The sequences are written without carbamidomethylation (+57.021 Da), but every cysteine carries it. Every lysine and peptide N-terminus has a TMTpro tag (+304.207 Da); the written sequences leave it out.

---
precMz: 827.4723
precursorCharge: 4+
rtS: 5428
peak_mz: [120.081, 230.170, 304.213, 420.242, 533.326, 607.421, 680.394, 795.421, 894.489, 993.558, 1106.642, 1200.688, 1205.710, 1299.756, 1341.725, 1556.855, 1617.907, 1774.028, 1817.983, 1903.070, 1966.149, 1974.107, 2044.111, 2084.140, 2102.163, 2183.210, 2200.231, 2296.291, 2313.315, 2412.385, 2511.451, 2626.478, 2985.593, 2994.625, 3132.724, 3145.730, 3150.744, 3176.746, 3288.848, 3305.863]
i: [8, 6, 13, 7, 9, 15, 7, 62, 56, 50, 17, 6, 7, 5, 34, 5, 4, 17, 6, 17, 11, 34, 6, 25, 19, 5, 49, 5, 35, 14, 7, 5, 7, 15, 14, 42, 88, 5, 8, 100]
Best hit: DLFDVVIVQAEKPNFFNDKR (confidence 0.99)
Monoisotopic mass: 3305.8594 Da
Intensity explained: 50%
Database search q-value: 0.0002
Observed mass: 3305.860 Da
Order taken from the database: P13-D18, K19-R20
Explained peaks: 120.081: F immonium, 304.213: y2^2+, 420.242: b1, 533.326: b2, 607.421: y2, 680.394: b3, 795.421: b4, 894.489: b5, 993.558: b6, 1106.642: b7, 1205.710: b8, 1341.725: y8, 1774.028: y9, 1903.070: y10, 1966.149: b12, 1974.107: y11, 2084.140: y12-H2O, 2102.163: y12, 2183.210: y13-H2O, 2296.291: y14-H2O

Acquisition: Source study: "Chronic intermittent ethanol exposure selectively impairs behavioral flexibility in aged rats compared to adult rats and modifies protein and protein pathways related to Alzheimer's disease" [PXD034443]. The specimen is from Rattus norvegicus. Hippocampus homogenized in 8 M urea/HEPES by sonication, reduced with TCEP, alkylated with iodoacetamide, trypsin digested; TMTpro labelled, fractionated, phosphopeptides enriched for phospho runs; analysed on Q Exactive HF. Conditions of this sample: material: hippocampus; time: young adult (8 weeks old at start); tmt mix: ethanol gavage and water gavage rats; fraction: 13. The proteins were cleaved with trypsin. Data acquired on Q Exactive HF.